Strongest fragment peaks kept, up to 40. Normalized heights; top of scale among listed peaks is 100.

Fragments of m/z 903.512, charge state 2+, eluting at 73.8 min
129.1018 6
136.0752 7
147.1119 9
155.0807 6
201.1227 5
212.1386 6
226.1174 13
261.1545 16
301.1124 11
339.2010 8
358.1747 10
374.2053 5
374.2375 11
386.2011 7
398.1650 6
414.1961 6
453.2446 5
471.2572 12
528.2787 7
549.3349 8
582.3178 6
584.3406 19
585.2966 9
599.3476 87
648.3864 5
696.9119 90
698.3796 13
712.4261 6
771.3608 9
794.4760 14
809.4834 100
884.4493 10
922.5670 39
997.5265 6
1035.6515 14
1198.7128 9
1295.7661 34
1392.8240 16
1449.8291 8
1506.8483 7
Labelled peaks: 147.1119 = y1 +K, 261.1545 = y2 +N, 374.2375 = y3 +L, 599.3476 = y5 +PQ, 712.4261 = y6 +L, 809.4834 = y7 +P, 922.5670 = y8 +L, 1035.6515 = y9 +L, 1198.7128 = y10 +Y, 1295.7661 = y11 +P, 648.3864 = y11++, 1392.8240 = y12 +P, 696.9119 = y12++, 1449.8291 = y13 +G, 1506.8483 = y14 +G, 414.1961 = b5, 771.3608 = b8 +PPY, 884.4493 = b9 +L, 997.5265 = b10 +L, 129.1018 = y1-H2O, 582.3178 = y5-NH3, 386.2011 = a5, 155.0807 = int GP, 226.1174 = int PQ, 339.2010 = int LPQ, 358.1747 = int PPY, 374.2053 = int PYL, 453.2446 = int PQLN, 471.2572 = int PPYL, 549.3349 = int PLPQL, 584.3406 = int PPYLL, 136.0752 = imm(Y)
Putative IDs: {"ADIGGPPYLLPLPQLNK": "99%"}
Modified residues: none
Share of listed intensity explained: 89%
Protein match: Ester hydrolase C11orf54 homolog (LOC116287052, A0A6P8H9Y2)
Residues: 70-86

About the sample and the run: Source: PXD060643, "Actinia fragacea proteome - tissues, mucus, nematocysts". Organism: Actinia fragacea. Conditions of this sample: extract: SDT buffer protein extract, trypsin digest. Protease for the digest: trypsin. Spectra were acquired on Q Exactive HF.